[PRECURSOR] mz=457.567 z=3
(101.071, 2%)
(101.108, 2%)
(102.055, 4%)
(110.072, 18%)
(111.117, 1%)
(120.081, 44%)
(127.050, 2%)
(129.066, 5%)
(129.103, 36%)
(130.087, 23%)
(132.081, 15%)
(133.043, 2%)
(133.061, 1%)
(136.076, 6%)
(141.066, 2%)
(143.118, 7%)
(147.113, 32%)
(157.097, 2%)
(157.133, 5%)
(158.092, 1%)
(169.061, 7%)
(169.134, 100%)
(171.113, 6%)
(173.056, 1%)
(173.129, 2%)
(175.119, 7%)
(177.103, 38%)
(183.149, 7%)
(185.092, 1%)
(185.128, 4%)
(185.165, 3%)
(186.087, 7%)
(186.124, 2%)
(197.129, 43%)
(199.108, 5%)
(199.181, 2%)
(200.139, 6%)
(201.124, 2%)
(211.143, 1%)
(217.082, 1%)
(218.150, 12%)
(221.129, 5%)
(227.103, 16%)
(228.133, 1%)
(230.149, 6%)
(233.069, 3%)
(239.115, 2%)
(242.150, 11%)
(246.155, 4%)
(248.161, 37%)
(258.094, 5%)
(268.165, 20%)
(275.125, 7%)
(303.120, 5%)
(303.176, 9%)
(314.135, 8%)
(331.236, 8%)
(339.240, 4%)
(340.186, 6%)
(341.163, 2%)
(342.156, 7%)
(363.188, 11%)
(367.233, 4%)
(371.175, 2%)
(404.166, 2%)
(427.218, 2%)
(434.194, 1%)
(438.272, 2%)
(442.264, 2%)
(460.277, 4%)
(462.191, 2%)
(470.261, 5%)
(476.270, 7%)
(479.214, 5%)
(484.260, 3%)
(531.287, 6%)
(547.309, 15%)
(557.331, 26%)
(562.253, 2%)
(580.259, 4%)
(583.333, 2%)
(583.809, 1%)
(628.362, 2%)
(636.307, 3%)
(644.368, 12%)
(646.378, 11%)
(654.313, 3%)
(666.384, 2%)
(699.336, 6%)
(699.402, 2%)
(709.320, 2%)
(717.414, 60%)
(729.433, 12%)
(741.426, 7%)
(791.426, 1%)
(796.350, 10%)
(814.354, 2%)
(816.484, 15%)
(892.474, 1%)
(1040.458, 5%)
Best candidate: [Carbamidomethyl]-FHHTFSPEIAK, toss-up; else FH[Carbamidomethyl]HTFSPEIAK, toss-up
The peaks do not settle the modification site.
Neutral mass: 1369.679 Da
Fragment ions (first sequence): 120.08 is immonium F; 177.10 is a1; 129.10 is y1-H2O; 147.11 is y1; 557.33 is y5; 130.09 is y1-NH3; 110.07 is immonium H; 218.15 is y2; 644.37 is y6; 796.35 is b6-H2O; 331.24 is y3; 314.14 is int. SPE; 342.16 is b2; 340.19 is int. PEI; 200.14 is y2-H2O; 1040.46 is b8; 479.21 is b3; 580.26 is b4; 102.06 is immonium E; 460.28 is y4; 709.32 is b5-H2O; 201.12 is y2-NH3; 427.22 is int. SPEI; 562.25 is b4-H2O; 814.35 is b6; 442.26 is y4-H2O; 101.11 is immonium K; 583.81 is y10++; 892.47 is y8; 791.43 is y7

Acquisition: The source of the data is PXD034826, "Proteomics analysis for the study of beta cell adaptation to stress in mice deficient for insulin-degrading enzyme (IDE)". The specimen is from Mus musculus. Conditions of this sample: strain: NOD; material: pancreatic islets. Proteins were subjected to digestion with trypsin. Instrument used: timsTOF. Charge deconvolution was applied to those fragments whose charge was readable.